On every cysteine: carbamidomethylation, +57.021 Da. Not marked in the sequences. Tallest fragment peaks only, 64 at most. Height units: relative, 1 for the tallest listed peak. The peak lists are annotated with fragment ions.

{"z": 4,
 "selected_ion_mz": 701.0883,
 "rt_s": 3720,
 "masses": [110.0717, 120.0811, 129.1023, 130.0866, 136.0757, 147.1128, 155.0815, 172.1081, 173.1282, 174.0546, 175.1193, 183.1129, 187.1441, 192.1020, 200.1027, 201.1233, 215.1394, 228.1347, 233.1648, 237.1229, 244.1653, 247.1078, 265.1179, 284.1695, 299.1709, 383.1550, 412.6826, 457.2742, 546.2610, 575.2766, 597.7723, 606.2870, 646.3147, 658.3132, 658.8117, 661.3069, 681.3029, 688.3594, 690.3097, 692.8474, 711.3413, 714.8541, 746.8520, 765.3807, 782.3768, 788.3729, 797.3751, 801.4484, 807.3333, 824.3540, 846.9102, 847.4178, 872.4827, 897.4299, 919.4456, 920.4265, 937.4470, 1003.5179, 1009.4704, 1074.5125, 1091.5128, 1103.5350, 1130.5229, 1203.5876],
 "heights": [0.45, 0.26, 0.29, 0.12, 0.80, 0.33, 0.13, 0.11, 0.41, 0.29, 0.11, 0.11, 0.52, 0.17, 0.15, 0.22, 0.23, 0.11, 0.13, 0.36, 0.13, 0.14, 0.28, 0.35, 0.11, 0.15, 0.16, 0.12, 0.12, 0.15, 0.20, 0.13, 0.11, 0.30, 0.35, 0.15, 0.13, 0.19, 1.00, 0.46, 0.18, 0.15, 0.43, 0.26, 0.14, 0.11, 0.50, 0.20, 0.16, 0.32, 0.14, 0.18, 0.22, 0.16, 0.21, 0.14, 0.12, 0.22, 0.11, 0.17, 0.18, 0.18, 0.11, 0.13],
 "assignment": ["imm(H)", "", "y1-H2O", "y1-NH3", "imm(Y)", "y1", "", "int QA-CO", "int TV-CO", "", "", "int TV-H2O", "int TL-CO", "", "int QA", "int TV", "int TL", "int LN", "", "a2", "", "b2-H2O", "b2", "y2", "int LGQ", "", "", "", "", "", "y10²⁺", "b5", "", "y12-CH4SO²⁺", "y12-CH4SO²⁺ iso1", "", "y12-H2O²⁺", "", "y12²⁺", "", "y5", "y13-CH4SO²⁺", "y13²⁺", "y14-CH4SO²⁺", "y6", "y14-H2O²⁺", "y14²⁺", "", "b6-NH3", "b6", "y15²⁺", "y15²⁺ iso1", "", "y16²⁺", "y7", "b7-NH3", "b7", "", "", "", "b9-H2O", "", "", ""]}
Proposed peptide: YTLNNW[Dioxidation]LATVTLGQAGM[Oxidation]HATYYHK (confidence 90%)
Modified residues: dioxidation on W6 and oxidation on M17 | Monoisotopic mass: 2800.3279 Da | Intensity explained: 72% | Taxon: Mus musculus | Order not fixed by the main ion series: Y1-T2, L3-N5, G13-Q14, A15-M17, T20-Y22

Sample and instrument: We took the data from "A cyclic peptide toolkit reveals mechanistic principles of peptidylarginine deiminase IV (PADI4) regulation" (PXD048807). The material is from Mus musculus. The sample: strain: E14 mouse embryonic stem cells; material: cell lysate; genotype: stable expression of human PADI4; extract: cyclic peptide pull-down. The protein sample was treated with trypsin for digestion. Mass spectrometer Q Exactive, fragmentation HCD.